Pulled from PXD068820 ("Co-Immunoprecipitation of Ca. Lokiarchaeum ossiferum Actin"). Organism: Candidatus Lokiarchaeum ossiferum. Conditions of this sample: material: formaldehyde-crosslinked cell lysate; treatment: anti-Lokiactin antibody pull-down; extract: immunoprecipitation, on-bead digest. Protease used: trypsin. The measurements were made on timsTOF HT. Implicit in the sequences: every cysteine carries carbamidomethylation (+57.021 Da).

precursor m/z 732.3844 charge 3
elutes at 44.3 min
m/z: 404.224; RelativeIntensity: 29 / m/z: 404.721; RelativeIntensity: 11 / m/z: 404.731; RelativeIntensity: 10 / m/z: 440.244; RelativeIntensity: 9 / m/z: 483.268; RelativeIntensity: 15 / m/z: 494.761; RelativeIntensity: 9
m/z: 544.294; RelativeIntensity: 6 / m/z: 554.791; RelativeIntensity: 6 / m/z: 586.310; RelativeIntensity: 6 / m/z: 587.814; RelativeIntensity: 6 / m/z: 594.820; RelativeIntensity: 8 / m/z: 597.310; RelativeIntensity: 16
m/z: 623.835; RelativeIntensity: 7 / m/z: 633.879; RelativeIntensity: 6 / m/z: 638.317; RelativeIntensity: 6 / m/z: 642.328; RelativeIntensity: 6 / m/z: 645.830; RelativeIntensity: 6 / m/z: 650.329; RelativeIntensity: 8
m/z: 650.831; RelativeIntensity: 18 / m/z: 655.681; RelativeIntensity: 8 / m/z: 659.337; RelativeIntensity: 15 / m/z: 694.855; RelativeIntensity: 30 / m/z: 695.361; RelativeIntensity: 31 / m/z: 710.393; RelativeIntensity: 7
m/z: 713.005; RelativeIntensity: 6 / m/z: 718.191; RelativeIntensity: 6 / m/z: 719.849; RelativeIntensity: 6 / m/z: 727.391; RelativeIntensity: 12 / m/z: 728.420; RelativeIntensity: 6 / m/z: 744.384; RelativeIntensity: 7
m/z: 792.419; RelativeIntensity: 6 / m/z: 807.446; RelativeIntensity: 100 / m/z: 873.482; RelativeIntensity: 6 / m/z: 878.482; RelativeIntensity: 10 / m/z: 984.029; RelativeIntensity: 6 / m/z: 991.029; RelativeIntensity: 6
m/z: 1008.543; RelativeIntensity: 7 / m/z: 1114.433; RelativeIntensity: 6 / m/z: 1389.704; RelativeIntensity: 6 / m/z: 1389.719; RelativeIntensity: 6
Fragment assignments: [(483.27, "y4"), (597.31, "y5"), (710.39, "y6"), (807.45, "y7"), (404.22, "y7++"), (878.48, "y8"), (554.79, "y10++"), (991.03, "y18++"), (544.29, "b10++"), (594.82, "b11++"), (659.34, "b12++"), (694.86, "b13++"), (650.33, "b12-H2O++"), (695.36, "b13++ M+1")]
Peptide candidates:
1. VDPSEHPVLLTEAPLNPRPN (strong, 90%)
From protein: Actin, cytoplasmic 2 (NEF87_003313, A0ABY6HUK8)
Location: 99-118
Peptide ends: one end was not made by the enzyme